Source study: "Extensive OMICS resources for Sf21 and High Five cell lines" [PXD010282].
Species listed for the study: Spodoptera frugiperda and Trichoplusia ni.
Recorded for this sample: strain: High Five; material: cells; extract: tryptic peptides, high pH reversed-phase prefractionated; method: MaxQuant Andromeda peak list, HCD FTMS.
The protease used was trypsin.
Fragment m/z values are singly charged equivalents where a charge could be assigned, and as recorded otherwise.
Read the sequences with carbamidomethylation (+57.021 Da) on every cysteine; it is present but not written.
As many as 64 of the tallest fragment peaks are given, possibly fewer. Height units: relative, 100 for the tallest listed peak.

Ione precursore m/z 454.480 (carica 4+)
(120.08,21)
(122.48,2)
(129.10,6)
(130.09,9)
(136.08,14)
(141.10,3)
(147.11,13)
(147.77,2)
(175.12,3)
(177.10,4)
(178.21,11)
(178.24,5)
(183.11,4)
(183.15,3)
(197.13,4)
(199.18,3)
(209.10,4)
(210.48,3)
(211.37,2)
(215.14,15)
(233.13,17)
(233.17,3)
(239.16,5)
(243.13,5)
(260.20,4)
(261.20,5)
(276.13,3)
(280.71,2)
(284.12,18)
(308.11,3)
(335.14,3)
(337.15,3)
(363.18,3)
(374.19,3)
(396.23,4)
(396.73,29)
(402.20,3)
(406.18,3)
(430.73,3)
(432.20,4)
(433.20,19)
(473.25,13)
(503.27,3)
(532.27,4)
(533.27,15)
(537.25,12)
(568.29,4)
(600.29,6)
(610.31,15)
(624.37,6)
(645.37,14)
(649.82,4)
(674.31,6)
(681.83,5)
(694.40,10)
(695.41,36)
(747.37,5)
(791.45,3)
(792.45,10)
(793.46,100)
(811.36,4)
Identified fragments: 175.12 is y1 +R | 537.25 is y5 | 674.31 is y6 +H | 811.36 is y7 +H | 406.18 is y7^2+ | 600.29 is y11^2+ | 681.83 is y12^2+ +Y | 243.13 is b2 +EL | 473.25 is y5-CH4SO | 610.31 is y6-CH4SO | 374.19 is y7-CH4SO^2+ | 568.29 is y11-CH4SO^2+ | 649.82 is y12-CH4SO^2+ | 215.14 is a2 | 120.08 is imm. F | 136.08 is imm. Y
Likeliest peptide: ELLPYGFAIHHAGM[+15.9949]SR [highly likely]
Explained intensity: 24% | Bonds covered: 7 of 15 | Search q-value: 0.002 | Observed mass: 1813.891 Da